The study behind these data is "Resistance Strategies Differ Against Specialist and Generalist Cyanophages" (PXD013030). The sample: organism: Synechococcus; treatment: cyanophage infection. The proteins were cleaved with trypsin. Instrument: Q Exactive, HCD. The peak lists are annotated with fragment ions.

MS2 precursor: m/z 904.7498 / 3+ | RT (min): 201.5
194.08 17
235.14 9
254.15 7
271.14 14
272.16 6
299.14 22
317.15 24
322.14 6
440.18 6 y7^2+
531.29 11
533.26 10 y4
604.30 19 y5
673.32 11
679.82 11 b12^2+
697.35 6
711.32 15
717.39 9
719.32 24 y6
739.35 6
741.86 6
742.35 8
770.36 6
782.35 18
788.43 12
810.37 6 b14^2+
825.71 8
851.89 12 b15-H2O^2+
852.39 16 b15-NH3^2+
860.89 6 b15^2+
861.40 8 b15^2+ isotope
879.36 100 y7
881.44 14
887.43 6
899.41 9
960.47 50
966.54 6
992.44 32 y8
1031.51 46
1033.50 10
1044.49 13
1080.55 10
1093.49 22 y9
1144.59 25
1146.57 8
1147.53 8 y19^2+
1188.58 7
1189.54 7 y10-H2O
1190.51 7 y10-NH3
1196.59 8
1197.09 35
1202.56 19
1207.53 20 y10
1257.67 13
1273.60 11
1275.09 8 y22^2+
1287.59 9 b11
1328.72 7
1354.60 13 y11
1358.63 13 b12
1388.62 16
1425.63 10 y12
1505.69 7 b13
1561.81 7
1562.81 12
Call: YGPTDLNEHFLAFNTIC[Carbamidomethyl]DATQER
ID confidence: confident, 99%
Modified residues: carbamidomethylation on C17
Theoretical neutral mass: 2711.2286 Da
Precursor mass error: -0.4 ppm
Cleavages seen: 11 of 22
Order not fixed by the main ion series: G2-T4, D5-L11, T20-R23